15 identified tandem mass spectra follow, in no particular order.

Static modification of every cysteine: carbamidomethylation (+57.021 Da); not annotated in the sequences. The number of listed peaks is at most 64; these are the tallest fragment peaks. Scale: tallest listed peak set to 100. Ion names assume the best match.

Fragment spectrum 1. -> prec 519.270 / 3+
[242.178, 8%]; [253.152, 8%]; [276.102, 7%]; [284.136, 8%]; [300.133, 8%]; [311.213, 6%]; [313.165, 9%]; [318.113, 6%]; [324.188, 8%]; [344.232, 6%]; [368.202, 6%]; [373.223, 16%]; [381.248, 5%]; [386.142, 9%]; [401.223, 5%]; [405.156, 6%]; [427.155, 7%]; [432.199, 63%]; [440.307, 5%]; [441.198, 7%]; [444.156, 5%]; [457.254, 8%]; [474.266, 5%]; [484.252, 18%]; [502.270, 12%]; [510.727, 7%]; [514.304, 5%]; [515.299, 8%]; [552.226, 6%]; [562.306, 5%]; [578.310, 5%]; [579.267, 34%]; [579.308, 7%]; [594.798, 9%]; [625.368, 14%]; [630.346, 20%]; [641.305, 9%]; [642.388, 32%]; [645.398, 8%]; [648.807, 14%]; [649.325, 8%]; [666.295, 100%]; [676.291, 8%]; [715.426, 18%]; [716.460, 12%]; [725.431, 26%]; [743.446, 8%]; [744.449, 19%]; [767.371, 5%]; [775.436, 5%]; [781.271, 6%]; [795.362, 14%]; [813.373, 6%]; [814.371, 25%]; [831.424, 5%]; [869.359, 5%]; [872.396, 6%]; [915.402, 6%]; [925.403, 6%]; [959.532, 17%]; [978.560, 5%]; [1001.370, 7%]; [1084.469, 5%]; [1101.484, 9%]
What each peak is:
ion	m/z
internal FPC	405.156
y3	432.199
y4	579.267
b6-NH3	625.368
b6	642.388
y11-H2O^2	648.807
internal PVGFTF	649.325
y5	666.295
b7-H2O	725.431
b7	743.446
y6-H2O	795.362
y6	813.373
b9-H2O	959.532
y9-NH3	1101.484
Proposed sequence: KLPVGFTFSFPCR - 0.90
Modifications: only the fixed ones | From protein: Hexokinase-1 (Hk1, P17710)

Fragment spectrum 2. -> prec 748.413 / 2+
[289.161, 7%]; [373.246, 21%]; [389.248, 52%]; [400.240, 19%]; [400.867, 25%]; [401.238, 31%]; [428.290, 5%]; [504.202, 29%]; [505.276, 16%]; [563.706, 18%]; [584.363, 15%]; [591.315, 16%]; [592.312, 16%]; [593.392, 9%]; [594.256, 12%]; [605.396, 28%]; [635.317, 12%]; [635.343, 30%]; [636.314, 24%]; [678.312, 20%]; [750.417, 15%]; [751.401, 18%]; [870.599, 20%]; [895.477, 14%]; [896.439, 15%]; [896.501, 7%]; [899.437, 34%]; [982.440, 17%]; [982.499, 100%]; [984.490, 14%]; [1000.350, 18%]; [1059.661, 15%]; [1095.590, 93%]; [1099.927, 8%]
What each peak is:
ion	m/z
a4	373.246
y3	389.248
b4	401.238
y5	635.317
y7	895.477
y8	982.499
y9	1095.590
Proposed sequence: SSLIISFLMDTLR - 0.90
Modifications: none | From protein: Serine/threonine kinase-like domain-containing protein STKLD1 (Stkld1, Q80YS9)

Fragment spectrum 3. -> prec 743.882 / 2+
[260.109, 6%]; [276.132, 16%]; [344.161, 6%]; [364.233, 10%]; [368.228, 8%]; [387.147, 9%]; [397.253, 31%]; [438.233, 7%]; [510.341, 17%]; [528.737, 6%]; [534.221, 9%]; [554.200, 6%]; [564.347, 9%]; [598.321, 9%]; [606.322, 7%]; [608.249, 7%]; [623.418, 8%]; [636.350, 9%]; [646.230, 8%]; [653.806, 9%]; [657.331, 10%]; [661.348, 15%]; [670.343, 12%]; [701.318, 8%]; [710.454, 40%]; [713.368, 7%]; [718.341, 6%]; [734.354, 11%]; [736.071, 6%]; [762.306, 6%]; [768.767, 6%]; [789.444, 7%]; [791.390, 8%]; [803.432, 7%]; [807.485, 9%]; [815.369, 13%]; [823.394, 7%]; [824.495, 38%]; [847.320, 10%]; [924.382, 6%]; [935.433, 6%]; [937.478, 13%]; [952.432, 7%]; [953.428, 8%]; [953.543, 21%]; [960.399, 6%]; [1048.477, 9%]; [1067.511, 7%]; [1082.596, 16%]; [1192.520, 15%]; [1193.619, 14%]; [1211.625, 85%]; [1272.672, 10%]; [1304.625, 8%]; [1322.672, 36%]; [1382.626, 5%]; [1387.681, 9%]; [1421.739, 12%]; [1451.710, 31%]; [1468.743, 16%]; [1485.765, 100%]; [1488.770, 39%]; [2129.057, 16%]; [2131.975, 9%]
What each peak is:
ion	m/z
b2	276.132
internal LLH	364.233
internal QEE	387.147
y3	397.253
y4	510.341
b4	534.221
y10^2	606.322
y5	623.418
b5-NH3	646.230
y11-H2O^2	661.348
y11^2	670.343
y6	710.454
y7-NH3	807.485
y7	824.495
b7-NH3	847.320
y8	953.543
b8-NH3	960.399
y9	1082.596
y10-H2O	1193.619
y10	1211.625
y11-NH3	1322.672
Proposed sequence: FQEEENSLLHLK - 0.99
Modifications: none | From protein: Serum paraoxonase/arylesterase 2 (Pon2, Q62086)

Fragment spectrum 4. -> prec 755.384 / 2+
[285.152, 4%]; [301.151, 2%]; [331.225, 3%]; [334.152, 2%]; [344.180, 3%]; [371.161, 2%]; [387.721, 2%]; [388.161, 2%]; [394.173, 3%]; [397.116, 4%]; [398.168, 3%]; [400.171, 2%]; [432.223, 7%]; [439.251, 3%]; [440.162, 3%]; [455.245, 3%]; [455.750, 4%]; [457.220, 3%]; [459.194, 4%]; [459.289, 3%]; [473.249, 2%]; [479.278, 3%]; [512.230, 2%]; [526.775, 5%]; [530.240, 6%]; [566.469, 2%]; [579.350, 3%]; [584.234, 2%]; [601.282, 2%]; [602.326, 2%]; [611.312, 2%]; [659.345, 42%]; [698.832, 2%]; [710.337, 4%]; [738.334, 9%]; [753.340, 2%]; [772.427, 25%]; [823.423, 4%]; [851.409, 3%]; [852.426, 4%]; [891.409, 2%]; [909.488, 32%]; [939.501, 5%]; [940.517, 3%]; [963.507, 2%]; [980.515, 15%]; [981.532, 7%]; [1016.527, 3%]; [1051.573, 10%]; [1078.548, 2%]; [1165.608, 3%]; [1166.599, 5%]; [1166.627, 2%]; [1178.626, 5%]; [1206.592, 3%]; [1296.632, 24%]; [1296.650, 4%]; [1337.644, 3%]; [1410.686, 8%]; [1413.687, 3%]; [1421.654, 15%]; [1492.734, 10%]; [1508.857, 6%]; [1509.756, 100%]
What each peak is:
ion	m/z
y3	432.223
y8^2	455.245
b4	459.194
b5-H2O	512.230
b5	530.240
b6	601.282
y5	602.326
y6	659.345
a7	710.337
b7	738.334
y7	772.427
a8	823.423
b8	851.409
b9-NH3	891.409
y8	909.488
y9-NH3	963.507
y9	980.515
y10	1051.573
b11	1078.548
y11	1165.608
b12	1206.592
y12	1296.650
y13	1410.686
precursor	1509.756
Proposed sequence: VNMNAAHLGGLQER - 0.99
Modifications: none | From protein: Dipeptidyl peptidase 1 (Ctsc, P97821)

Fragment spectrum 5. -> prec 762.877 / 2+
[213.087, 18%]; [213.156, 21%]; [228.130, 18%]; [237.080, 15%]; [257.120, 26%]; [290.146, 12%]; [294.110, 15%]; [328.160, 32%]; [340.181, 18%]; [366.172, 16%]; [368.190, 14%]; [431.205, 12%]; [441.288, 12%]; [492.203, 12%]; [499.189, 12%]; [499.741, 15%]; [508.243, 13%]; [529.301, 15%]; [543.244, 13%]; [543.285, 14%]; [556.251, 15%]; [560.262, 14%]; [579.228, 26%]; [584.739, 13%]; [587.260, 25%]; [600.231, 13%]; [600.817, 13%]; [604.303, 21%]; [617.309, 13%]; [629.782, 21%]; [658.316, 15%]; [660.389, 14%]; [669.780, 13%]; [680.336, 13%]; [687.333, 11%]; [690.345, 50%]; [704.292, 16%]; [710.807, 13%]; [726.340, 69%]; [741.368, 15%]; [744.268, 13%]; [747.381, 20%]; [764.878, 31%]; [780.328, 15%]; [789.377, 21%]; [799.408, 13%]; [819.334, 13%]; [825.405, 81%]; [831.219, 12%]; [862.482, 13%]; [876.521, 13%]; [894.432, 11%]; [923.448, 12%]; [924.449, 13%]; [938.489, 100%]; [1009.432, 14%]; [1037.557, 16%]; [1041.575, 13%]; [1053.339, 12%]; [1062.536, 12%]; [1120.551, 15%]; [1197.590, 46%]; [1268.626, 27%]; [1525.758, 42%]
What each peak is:
ion	m/z
b3	257.120
y2	290.146
b4	328.160
b6	587.260
y6	726.340
b8	799.408
y7	825.405
y8	938.489
y9	1037.557
y10	1197.590
y11	1268.626
Proposed sequence: GAQACVLVFSTTDR - 0.99
Modifications: only the fixed ones | From protein: Ras-related protein Rab-23 (Rab23, P35288)

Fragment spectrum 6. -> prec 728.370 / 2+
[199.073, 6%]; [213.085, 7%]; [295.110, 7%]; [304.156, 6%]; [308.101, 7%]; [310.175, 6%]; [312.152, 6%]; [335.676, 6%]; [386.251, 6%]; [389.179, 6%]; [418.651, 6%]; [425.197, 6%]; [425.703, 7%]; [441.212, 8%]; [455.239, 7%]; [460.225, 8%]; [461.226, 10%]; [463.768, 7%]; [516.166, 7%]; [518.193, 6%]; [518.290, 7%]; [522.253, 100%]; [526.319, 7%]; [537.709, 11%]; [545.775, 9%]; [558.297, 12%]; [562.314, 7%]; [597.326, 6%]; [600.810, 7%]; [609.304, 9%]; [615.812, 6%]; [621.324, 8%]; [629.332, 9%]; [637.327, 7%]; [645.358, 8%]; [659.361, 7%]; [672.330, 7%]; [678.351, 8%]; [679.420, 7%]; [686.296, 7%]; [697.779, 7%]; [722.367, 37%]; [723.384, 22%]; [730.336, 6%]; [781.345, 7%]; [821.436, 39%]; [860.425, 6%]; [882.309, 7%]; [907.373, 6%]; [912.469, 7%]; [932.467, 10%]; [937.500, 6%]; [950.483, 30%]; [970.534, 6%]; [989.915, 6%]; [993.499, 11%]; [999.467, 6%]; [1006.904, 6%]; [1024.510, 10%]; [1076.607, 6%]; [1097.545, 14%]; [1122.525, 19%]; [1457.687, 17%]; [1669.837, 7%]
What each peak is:
ion	m/z
y2	310.175
internal VPD	312.152
y3	425.197
y4	522.253
y5	621.324
y6	722.367
y7	821.436
y8-H2O	932.467
y8	950.483
y9	1097.545
Proposed sequence: SASLFEVTVPDYK - 0.99
Modifications: none | From protein: Dynein axonemal heavy chain 17 (Dnah17, Q69Z23)

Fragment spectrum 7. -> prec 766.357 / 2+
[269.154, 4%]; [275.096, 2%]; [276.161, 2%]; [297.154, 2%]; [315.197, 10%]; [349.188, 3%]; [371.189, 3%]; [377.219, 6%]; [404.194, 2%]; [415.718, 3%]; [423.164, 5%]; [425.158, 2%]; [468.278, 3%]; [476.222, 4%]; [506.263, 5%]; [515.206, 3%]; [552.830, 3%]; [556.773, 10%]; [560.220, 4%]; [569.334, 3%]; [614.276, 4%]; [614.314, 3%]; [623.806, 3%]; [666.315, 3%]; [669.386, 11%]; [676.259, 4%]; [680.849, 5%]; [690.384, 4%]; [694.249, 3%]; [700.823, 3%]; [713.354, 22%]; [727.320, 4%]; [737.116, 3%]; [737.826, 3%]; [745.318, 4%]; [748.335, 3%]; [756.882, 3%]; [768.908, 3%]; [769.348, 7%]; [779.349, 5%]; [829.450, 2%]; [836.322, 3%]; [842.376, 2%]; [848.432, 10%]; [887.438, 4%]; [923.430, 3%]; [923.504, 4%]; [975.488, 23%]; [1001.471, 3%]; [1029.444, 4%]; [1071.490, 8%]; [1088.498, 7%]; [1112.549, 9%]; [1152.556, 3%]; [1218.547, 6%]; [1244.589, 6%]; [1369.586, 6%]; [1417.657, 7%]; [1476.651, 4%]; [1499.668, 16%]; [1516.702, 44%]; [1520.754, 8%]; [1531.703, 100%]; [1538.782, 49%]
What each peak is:
ion	m/z
b4-H2O	297.154
y3	315.197
y6	669.386
y13-NH3^2	700.823
y9	1001.471
y10-NH3	1071.490
y10	1088.498
y13	1417.657
precursor	1531.703
Proposed sequence: GGSLESDGCPKEPAK - 0.90
Modifications: only the fixed ones | From protein: Methyl-CpG-binding protein 2 (Mecp2, Q9Z2D6)

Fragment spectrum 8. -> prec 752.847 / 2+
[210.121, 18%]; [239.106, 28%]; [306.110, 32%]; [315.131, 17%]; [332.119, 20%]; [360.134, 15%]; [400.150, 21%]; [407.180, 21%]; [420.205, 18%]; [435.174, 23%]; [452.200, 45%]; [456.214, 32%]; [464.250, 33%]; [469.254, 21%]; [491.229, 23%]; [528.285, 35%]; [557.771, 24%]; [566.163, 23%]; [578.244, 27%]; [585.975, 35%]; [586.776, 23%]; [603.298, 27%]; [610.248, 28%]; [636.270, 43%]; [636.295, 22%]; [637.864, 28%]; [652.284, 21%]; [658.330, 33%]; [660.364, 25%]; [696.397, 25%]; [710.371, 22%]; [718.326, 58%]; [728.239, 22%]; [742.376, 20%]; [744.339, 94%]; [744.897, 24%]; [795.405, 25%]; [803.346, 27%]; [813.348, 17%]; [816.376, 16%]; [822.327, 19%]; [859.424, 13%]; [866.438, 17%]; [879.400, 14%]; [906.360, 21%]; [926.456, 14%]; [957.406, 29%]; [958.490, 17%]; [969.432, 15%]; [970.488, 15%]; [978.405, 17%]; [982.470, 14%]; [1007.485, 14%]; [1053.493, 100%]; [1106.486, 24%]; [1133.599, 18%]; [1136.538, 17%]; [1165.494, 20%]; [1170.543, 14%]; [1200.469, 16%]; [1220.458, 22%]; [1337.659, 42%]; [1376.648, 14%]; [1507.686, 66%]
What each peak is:
ion	m/z
b3-NH3	435.174
b3	452.200
y9-H2O^2	586.776
precursor-NH3^2	744.339
b7	957.406
y8	1053.493
y10	1376.648
Proposed sequence: QWHPTCFQCIK - 0.90
Modifications: only the fixed ones | From protein: LIM and cysteine-rich domains protein 1 (Lmcd1, Q8VEE1)

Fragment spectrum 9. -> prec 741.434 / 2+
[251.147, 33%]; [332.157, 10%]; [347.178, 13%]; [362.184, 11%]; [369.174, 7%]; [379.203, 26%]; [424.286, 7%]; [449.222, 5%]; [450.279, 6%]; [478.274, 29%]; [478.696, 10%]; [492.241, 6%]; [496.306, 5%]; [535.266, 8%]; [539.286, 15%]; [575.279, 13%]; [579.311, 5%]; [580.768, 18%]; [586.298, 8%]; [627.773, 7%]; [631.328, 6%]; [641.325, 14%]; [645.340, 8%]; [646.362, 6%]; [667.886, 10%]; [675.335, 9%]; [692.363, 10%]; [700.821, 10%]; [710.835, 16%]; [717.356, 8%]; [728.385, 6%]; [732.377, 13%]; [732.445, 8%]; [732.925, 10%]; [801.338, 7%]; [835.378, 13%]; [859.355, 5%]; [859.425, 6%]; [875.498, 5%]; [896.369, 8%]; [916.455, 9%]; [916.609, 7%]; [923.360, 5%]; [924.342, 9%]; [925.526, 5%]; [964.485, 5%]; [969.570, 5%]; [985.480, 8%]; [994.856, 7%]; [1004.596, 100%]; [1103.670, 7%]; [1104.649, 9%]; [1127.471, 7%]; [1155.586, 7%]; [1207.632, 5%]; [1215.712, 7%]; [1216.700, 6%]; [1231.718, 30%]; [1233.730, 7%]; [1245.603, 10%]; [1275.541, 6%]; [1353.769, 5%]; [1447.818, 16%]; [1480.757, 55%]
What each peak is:
ion	m/z
b2	251.147
b3-NH3	362.184
b3	379.203
a4	450.279
b4	478.274
y5	539.286
precursor-H2O^2	732.445
precursor-NH3^2	732.925
y9	1004.596
y10	1103.670
y11	1231.718
Proposed sequence: LHQVPVLRPGTHK - 0.90
Modifications: none | From protein: Leucine rich repeat containing 37A (Lrrc37a, B1AWG4)

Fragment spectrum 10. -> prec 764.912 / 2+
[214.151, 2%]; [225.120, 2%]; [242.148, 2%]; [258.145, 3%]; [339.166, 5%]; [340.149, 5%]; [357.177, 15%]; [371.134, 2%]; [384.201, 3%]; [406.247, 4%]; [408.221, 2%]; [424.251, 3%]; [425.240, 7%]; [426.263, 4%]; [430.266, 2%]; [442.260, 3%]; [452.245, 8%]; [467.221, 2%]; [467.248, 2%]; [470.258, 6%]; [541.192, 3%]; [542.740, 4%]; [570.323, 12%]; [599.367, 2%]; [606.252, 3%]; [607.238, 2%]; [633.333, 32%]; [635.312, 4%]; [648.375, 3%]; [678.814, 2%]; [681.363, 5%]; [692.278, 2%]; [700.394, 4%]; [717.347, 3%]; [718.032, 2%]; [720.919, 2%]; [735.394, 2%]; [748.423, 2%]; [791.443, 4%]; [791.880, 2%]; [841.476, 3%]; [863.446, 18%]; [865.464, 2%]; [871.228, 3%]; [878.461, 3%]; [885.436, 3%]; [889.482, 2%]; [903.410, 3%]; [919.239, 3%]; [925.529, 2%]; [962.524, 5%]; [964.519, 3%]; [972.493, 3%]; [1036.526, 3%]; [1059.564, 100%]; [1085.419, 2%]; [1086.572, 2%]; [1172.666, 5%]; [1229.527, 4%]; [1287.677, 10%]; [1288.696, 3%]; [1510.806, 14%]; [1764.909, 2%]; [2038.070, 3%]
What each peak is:
ion	m/z
a2	214.151
b2-NH3	225.120
b2	242.148
b3-H2O	339.166
b3-NH3	340.149
b3	357.177
internal DLPV	425.240
b4-H2O	452.245
b4	470.258
y5	633.333
b6-H2O	648.375
b7-NH3	748.423
y7	863.446
y8	962.524
y9	1059.564
y10	1172.666
y11	1287.677
Proposed sequence: QLDLPVVMPVFDR - 0.99
Modifications: none | From protein: High affinity cAMP-specific and IBMX-insensitive 3',5'-cyclic phosphodiesterase 8A (Pde8a, O88502)

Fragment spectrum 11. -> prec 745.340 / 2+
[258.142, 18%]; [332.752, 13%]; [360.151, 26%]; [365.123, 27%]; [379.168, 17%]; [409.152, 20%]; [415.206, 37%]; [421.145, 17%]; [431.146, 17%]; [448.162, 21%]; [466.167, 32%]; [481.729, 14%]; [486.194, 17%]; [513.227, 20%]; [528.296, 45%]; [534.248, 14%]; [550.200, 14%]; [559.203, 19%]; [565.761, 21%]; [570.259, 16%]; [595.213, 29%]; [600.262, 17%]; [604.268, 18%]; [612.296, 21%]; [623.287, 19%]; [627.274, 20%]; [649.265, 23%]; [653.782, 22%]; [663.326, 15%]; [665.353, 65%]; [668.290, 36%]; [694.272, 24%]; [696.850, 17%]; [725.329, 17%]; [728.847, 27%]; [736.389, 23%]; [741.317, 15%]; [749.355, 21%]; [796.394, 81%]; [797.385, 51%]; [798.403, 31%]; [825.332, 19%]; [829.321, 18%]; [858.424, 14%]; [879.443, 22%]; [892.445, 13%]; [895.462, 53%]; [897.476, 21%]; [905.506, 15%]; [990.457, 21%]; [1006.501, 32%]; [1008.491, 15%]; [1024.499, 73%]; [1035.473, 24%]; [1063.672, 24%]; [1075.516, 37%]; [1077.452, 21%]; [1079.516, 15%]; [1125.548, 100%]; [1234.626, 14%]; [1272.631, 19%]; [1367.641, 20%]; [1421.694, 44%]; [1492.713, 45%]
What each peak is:
ion	m/z
b3	365.123
internal CFT	409.152
y3	415.206
b4-H2O	448.162
b4	466.167
internal MHLM	513.227
y4	528.296
b5	595.213
y5	665.353
y6	796.394
b7	825.332
y7	895.462
y8-H2O	1006.501
y8	1024.499
y9	1125.548
y10	1272.631
Proposed sequence: GCFTEVMHLMHK - 0.99
Modifications: only the fixed ones | From protein: Cation channel sperm-associated targeting subunit tau (C2cd6, A0A5F8MPU3)

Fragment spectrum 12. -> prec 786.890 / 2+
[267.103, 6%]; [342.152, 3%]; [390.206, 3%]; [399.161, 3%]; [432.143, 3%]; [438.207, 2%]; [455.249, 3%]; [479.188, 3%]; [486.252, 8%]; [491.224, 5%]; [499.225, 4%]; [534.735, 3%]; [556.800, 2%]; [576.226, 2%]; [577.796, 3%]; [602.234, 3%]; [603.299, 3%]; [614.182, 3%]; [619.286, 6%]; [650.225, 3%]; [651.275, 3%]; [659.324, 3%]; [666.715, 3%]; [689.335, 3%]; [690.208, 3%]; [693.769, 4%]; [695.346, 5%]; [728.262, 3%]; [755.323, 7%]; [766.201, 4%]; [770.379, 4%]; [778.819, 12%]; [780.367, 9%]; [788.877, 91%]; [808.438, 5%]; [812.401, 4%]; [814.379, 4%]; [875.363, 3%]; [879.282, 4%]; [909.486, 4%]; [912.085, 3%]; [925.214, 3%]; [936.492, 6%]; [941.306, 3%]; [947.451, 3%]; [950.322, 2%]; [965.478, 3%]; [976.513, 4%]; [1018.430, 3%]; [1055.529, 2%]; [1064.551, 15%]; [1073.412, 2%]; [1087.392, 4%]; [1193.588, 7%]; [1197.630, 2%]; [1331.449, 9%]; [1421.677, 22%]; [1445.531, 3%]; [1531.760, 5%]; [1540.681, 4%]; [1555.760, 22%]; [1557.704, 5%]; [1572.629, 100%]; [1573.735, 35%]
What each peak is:
ion	m/z
b4-H2O	491.224
b5-H2O	619.286
y5	695.346
y6	808.438
y7	936.492
y8	1064.551
y9	1193.588
Proposed sequence: EHIEQQIQTYQR - 0.90
Modifications: none

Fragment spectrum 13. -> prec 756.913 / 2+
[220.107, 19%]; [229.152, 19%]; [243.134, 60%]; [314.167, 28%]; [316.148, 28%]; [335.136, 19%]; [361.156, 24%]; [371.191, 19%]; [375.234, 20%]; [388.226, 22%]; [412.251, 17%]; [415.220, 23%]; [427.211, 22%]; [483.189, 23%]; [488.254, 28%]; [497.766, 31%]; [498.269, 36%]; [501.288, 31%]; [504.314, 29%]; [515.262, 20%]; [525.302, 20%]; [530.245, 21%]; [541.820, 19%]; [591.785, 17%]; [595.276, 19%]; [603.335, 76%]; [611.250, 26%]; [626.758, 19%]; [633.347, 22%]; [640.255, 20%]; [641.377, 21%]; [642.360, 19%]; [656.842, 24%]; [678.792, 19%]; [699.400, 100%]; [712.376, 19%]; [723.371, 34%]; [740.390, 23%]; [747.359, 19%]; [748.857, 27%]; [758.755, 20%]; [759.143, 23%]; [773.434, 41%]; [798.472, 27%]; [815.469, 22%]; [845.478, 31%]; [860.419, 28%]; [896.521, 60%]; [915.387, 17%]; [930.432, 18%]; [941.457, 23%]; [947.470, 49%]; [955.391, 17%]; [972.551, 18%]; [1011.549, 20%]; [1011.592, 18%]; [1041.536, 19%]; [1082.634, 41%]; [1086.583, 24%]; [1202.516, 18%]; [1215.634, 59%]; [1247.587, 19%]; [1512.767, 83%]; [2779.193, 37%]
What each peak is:
ion	m/z
y5	603.335
y6-NH3	699.400
b7-NH3	723.371
b7	740.390
y7	773.434
y9	972.551
y10	1086.583
y11	1215.634
Proposed sequence: AIIENQAGLVEIDK - 0.90
Modifications: none | From protein: Basal body-orientation factor 1 (Bbof1, Q3V079)

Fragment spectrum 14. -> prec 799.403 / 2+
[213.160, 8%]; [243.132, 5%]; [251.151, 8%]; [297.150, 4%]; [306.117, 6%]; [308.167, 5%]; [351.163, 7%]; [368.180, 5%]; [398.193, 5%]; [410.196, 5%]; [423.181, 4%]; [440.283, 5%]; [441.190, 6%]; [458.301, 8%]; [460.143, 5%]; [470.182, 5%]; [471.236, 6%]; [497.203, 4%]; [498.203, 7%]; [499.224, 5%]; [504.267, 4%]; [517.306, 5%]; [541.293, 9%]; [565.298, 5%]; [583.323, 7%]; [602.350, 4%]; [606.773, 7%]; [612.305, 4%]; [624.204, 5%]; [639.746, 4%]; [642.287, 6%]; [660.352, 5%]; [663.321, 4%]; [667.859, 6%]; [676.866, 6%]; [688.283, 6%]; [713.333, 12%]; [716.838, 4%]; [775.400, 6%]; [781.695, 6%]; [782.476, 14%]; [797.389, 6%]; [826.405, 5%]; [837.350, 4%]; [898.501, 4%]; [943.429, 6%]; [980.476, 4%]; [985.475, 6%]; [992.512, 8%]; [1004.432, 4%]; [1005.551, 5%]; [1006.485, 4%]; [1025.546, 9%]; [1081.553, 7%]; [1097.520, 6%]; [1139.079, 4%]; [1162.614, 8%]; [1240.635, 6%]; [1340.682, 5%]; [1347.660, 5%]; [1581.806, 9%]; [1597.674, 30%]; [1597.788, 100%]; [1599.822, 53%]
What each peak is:
ion	m/z
b2	251.151
b3	308.167
y5	602.350
b7	713.333
y12	1347.660
Proposed sequence: HLGFNSGPWLQDVK - 0.90
Modifications: none | From protein: SPATA31 subfamily H member 1 (Spata31h1, A0A1W2P6U8)

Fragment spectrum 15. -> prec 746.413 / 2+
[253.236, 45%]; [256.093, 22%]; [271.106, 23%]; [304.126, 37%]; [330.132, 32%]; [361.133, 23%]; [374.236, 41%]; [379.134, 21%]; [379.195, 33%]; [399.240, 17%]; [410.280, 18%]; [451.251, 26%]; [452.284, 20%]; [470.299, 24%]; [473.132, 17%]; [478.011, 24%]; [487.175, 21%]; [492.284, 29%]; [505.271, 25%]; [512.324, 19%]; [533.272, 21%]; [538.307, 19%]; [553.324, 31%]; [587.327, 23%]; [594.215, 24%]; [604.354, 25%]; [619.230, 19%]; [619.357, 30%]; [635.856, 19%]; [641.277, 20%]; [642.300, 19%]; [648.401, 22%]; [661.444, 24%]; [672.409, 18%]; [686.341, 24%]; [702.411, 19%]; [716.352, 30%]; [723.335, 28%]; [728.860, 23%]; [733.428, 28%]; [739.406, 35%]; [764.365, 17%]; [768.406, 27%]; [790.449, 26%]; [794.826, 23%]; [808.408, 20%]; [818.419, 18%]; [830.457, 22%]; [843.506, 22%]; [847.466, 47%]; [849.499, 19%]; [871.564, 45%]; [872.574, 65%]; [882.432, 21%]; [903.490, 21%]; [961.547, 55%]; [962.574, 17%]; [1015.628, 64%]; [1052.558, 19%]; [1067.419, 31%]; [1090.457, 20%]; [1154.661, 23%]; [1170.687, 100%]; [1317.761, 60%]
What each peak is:
ion	m/z
b3-H2O	304.126
y3	374.236
y4	505.271
y7-NH3	830.457
y7	847.466
y10	1170.687
y11	1317.761
Proposed sequence: SSFPLLQTLMINK - 0.90
Modifications: none | From protein: Dynein axonemal heavy chain 3 (Dnah3, Q8BW94)

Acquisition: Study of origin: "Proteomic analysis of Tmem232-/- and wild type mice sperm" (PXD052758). This one is from Mus musculus. The proteins were cleaved with trypsin. Instrument = timsTOF Pro. Fragment peaks have been charge-reduced to 1+ wherever their charge could be determined.